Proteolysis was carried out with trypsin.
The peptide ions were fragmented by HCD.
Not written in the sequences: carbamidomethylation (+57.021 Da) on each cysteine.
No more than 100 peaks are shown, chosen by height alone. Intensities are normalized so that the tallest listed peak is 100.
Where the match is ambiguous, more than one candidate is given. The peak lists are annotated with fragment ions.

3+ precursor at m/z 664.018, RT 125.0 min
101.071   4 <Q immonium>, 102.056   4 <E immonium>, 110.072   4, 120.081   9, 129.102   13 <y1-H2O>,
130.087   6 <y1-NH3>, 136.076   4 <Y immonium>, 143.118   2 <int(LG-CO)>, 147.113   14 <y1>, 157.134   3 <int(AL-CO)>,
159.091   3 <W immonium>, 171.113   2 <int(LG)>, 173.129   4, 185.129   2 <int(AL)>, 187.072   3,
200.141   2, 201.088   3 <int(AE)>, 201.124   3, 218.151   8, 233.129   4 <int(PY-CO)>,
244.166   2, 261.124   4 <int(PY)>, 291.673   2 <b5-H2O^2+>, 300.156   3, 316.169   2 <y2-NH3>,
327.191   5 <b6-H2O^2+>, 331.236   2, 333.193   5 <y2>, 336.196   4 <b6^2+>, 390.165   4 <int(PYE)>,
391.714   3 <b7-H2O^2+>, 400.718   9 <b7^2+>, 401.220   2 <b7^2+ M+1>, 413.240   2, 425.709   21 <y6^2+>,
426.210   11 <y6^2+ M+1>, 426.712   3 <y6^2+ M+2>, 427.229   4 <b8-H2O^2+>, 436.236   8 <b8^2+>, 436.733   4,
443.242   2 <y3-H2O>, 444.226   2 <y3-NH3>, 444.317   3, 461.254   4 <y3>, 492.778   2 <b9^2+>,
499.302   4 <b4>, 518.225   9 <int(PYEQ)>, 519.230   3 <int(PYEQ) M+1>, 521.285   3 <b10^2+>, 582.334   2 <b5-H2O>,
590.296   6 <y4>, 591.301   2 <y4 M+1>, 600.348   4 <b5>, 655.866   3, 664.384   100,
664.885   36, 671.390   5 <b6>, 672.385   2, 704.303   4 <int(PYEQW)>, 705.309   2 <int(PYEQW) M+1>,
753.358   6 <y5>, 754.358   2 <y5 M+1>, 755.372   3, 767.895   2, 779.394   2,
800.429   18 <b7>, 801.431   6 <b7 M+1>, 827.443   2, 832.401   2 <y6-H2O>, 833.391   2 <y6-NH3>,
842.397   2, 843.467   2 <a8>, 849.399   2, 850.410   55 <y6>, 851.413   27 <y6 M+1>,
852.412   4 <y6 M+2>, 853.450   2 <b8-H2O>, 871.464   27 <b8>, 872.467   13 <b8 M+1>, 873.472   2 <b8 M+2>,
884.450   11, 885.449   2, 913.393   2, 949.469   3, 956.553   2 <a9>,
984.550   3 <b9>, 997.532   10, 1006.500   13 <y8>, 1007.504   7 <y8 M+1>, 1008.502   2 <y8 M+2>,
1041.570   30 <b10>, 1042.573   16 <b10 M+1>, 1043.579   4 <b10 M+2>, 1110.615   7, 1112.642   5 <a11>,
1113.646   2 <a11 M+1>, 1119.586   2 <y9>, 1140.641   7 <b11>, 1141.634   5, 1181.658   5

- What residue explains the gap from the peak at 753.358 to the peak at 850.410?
  The interval measures 97.052 and matches proline (P), residue mass 97.053.

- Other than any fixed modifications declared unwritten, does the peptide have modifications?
  Negative.

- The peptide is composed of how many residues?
  Residues: 17.

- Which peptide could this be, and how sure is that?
  * RTIQTAEALGVPYEQWK (99%)

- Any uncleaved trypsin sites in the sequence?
  Cleavage did not occur after R1; the total is 1.

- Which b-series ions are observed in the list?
  b4, b5, b6, b7, b8, b9, b10 and b11.

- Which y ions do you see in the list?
  y1, y2, y3, y4, y5, y6, y8 and y9.